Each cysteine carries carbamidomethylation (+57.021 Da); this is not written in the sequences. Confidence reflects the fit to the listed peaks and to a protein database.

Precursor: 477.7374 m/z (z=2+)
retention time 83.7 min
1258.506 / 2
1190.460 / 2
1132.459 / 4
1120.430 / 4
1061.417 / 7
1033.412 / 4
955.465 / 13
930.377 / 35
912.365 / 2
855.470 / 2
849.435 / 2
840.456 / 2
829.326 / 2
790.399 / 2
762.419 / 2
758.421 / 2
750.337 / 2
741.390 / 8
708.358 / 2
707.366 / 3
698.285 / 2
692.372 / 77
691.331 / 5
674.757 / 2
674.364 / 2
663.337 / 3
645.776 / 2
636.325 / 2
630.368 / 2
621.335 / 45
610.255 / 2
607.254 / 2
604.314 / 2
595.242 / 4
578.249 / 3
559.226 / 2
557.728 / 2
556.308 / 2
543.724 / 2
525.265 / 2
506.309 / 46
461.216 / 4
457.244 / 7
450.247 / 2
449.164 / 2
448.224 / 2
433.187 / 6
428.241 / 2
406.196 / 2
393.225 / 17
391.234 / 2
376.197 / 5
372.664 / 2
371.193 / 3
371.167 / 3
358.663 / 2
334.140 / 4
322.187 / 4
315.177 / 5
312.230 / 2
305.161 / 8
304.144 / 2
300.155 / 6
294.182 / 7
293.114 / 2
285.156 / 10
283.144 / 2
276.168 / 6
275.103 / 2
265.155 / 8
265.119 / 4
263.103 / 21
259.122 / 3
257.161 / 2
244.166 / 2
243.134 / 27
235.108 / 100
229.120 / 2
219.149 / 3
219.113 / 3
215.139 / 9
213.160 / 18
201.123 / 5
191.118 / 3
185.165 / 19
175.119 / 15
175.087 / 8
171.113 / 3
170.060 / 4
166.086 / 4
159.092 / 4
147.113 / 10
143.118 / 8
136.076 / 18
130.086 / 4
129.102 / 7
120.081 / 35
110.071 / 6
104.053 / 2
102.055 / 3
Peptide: DFADIAFR (99%)
Modifications: none; Chemical formula: C44H63N11O13; Theoretical neutral mass: 953.4607 Da; Intensity explained: 51%; Backbone bonds with an ion: 6 of 7; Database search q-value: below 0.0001; Residues the ladder does not order: D1-F2
Ion assignments: 120.081 [immonium F]; 175.119 [y1]; 191.118 [FA-CO internal]; 201.123 [DI-CO internal]; 219.113 [FA internal]; 229.120 [DI internal]; 235.108 [a2]; 263.103 [b2]; 300.155 [ADI internal]; 305.161 [y2-NH3]; 322.187 [y2]; 334.140 [b3]; 371.193 [ADIA internal]; 376.197 [y3-NH3]; 393.225 [y3]; 449.164 [b4]; 506.309 [y4]; 604.314 [y5-NH3]; 621.335 [y5]; 674.364 [y6-H2O]; 692.372 [y6]

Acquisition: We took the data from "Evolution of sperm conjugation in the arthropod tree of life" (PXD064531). Conditions of this sample: organism: Cuerna striata; material: spermatostyles (pooled from several males); extract: SDS-PAGE gel slice, in-gel tryptic digest; fraction: gel slice 2. The proteins were cleaved with trypsin. Instrument for these spectra: Orbitrap Fusion Lumos.